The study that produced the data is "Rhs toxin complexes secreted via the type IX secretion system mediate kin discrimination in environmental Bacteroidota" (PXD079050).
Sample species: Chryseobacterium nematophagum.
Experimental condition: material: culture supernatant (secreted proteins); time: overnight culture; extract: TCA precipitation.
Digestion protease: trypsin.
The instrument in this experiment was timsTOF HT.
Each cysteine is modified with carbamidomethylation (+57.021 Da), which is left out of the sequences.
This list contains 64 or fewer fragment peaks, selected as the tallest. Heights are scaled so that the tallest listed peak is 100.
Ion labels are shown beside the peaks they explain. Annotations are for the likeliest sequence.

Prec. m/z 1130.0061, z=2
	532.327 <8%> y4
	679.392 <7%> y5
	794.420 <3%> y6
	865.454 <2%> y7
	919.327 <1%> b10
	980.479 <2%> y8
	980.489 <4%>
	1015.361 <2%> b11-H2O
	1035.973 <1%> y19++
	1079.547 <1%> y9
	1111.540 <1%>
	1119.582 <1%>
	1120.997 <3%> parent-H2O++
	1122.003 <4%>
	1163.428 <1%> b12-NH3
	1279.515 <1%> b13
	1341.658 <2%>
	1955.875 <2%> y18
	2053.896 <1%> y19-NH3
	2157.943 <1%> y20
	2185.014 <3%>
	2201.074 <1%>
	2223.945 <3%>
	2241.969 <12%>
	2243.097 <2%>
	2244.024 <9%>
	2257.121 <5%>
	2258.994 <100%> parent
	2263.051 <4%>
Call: TSN(deam)GNNGSDANFVDADFPLFR - 70% or TSNGNN(deam)GSDANFVDADFPLFR - 15%
These differ only in where the modification sits.
Taxon: Chryseobacterium nematophagum
Neutral mass: 2257.998 Da